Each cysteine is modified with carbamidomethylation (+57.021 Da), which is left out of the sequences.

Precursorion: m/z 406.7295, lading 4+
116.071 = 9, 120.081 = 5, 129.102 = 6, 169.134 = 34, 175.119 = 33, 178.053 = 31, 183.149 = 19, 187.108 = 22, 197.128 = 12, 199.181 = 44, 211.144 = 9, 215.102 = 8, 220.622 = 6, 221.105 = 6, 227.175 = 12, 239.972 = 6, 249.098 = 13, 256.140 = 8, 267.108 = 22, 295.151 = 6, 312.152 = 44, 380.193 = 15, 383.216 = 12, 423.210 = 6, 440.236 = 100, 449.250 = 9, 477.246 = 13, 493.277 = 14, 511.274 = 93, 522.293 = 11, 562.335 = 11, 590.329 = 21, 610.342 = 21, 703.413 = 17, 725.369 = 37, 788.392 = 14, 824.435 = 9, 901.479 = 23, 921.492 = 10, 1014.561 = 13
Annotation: 169.13: PV-CO internal, 175.12: y1, 183.15: PL-CO internal, 187.11: VD-CO internal, 197.13: PV internal, 199.18: a2, 211.14: PL internal, 215.10: VD internal, 220.62: y4++, 227.18: b2, 249.10: EH-H2O internal, 256.14: y5++, 267.11: EH internal, 295.15: y2-NH3, 380.19: LEH internal, 383.22: y3, 423.21: y4-NH3, 440.24: y4, 477.25: LEHP internal, 493.28: b4, 511.27: y5, 522.29: PLPVD internal, 562.34: a5, 590.33: b5, 610.34: y6, 703.41: b6, 725.37: y7, 824.44: y8, 921.49: y9, 1014.56: b9
Peptide: LLEHPLPVDVAGAHR
Certainty: 99%
Alternative assignments: -
Chemical formula: C73H118N22O20 | Calculated mass: 1622.8893 Da | Error: -0.2 ppm | Organism: Leishmania tarentolae | Residues the ladder does not order: E3-H4, A13-H14

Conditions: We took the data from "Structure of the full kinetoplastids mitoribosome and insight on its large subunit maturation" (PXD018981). The study's record names Leishmania tarentolae and Trypanosoma cruzi cruzi. The sample was digested using trypsin. Instrument: Q Exactive; fragmentation: HCD.